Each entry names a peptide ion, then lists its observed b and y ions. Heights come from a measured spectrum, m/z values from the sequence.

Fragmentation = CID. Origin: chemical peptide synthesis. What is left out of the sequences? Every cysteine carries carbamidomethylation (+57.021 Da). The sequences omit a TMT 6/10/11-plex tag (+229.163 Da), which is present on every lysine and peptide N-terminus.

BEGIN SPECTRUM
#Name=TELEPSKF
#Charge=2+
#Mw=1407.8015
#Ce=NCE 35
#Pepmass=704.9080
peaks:
331.218,220 <b1>
460.260,929 <b2>
475.281,10 <y6 2+>
523.344,220 <y2>
539.803,60 <y7 2+>
573.345,899 <b3>
610.376,160 <y3>
622.369,999 <b7 2+>
707.429,470 <y4>
799.440,50 <b5>
836.472,360 <y5>
886.472,60 <b6>
949.556,509 <y6>
1078.598,210 <y7>
END SPECTRUM

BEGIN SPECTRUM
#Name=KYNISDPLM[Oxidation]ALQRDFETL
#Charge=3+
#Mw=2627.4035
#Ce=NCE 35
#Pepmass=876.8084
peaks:
432.771,70 <b3 2+>
489.313,50 <b4 2+>
532.829,50 <b5 2+>
587.428,20 <b1>
590.342,999 <b6 2+>
638.869,30 <b7 2+>
695.411,70 <b8 2+>
725.374,30 <y12 2+>
750.491,10 <b2>
768.928,50 <b9 2+>
780.389,40 <y6>
804.447,50 <b10 2+>
826.403,10 <y14 2+>
860.989,30 <b11 2+>
864.534,30 <b3>
908.447,40 <y7>
925.018,20 <b12 2+>
977.618,20 <b4>
1003.069,10 <b13 2+>
1021.531,60 <y8>
1060.582,40 <b14 2+>
1064.651,20 <b5>
1092.568,60 <y9>
1134.117,40 <b15 2+>
1179.677,120 <b6>
1198.638,80 <b16 2+>
1239.604,40 <y10>
1449.741,210 <y12>
END SPECTRUM

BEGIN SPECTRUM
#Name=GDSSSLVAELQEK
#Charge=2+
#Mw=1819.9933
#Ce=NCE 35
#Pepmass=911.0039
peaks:
376.276,519 <y1>
402.219,20 <b2>
489.251,869 <b3>
505.318,220 <y2>
523.308,50 <y7 2+>
576.283,160 <b4>
579.850,10 <y8 2+>
623.366,40 <y9 2+>
633.377,270 <y3>
663.315,250 <b5>
666.882,40 <y10 2+>
710.398,10 <y11 2+>
746.461,559 <y4>
767.912,30 <y12 2+>
776.399,659 <b6>
875.504,999 <y5>
946.504,969 <b8>
1045.609,569 <y7>
1075.547,509 <b9>
1158.693,140 <y8>
1188.631,260 <b10>
1245.725,170 <y9>
1316.690,180 <b11>
1332.757,899 <y10>
1445.732,310 <b12>
END SPECTRUM

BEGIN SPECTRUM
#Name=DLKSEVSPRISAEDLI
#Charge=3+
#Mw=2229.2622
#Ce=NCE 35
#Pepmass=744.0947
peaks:
345.197,105 <b1>
451.789,53 <b4 2+>
516.310,316 <b5 2+>
565.845,158 <b6 2+>
609.361,158 <b7 2+>
887.001,53 <y14 2+>
916.510,105 <y8>
936.036,105 <b13 2+>
943.543,263 <y15 2+>
993.549,999 <b14 2+>
1013.563,53 <y9>
1050.091,368 <b15 2+>
1100.595,53 <y10>
1199.663,105 <y11>
END SPECTRUM

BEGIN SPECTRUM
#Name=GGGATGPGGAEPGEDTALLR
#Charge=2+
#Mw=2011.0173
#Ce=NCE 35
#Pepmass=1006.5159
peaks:
344.213,40 <b2>
401.287,100 <y3>
472.324,180 <y4>
573.372,889 <y5>
586.301,30 <y11 2+>
630.341,200 <b6>
688.399,140 <y6>
691.849,10 <y14 2+>
727.394,20 <b7>
770.884,10 <y16 2+>
784.415,80 <b8>
817.441,20 <y7>
834.913,10 <y18 2+>
841.437,120 <b9>
874.463,30 <y8>
912.474,230 <b10>
971.516,999 <y9>
1041.516,939 <b11>
1100.558,90 <y10>
1138.569,10 <b12>
1171.595,60 <y11>
1195.590,20 <b13>
1228.617,90 <y12>
1285.638,40 <y13>
1324.633,120 <b14>
1382.691,240 <y14>
1439.660,719 <b15>
1540.760,150 <y16>
1611.797,60 <y17>
1668.819,30 <y18>
1724.829,50 <b18>
1725.840,60 <y19>
1837.913,80 <b19>
END SPECTRUM

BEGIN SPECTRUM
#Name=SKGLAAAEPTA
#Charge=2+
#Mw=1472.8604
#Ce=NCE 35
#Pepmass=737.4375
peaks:
288.155,80 <y3>
458.305,50 <b5 2+>
493.824,999 <b6 2+>
529.342,150 <b7 2+>
559.272,30 <y6>
593.863,849 <b8 2+>
630.309,50 <y7>
642.390,140 <b9 2+>
674.460,30 <b2>
692.914,320 <b10 2+>
731.482,10 <b3>
844.566,30 <b4>
915.603,30 <b5>
986.640,90 <b6>
1057.677,60 <b7>
1186.720,260 <b8>
END SPECTRUM

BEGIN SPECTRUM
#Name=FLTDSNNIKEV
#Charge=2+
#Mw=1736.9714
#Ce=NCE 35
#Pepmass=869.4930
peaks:
377.239,200 <b1>
490.323,180 <b2>
591.370,110 <b3>
604.387,240 <y3>
706.397,999 <b4>
717.471,90 <y4>
746.432,679 <b9 2+>
793.429,50 <b5>
810.953,979 <b10 2+>
831.514,70 <y5>
907.472,60 <b6>
945.557,70 <y6>
1021.515,130 <b7>
1032.589,909 <y7>
1134.599,150 <b8>
1147.616,170 <y8>
1248.663,280 <y9>
1361.747,210 <y10>
END SPECTRUM

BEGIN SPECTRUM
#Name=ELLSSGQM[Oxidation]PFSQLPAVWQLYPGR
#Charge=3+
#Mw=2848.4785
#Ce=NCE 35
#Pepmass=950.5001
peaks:
329.193,261 <y3>
359.213,43 <b1>
460.243,43 <y7 2+>
472.297,43 <b2>
492.257,304 <y4>
545.296,29 <y9 2+>
585.381,116 <b3>
593.822,188 <y10 2+>
605.341,87 <y5>
650.364,72 <y11 2+>
672.413,116 <b4>
714.393,72 <y12 2+>
733.399,188 <y6>
757.909,87 <y13 2+>
759.445,58 <b5>
816.466,101 <b6>
831.444,116 <y14 2+>
879.970,217 <y15 2+>
919.478,999 <y7>
1017.517,29 <y17 2+>
1018.547,72 <y8>
1046.028,43 <y18 2+>
1089.584,72 <y9>
1091.560,333 <b8>
1133.060,29 <y20 2+>
1186.637,593 <y10>
1188.613,116 <b9>
1189.602,72 <y21 2+>
1299.721,58 <y11>
1335.682,43 <b10>
1422.714,14 <b11>
1427.779,43 <y12>
1514.811,14 <y13>
1550.772,43 <b12>
1663.856,159 <b13>
1931.015,29 <b16>
END SPECTRUM

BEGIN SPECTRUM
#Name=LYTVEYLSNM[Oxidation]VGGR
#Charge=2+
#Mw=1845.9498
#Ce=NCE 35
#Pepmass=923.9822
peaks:
343.254,500 <b1>
506.318,500 <b2>
607.365,500 <b3>
706.434,500 <b4>
736.341,250 <y7>
835.476,999 <b5>
849.425,250 <y8>
998.540,500 <b6>
1012.488,250 <y9>
1111.624,500 <b7>
1141.531,250 <y10>
1341.647,250 <y12>
1504.710,500 <y13>
END SPECTRUM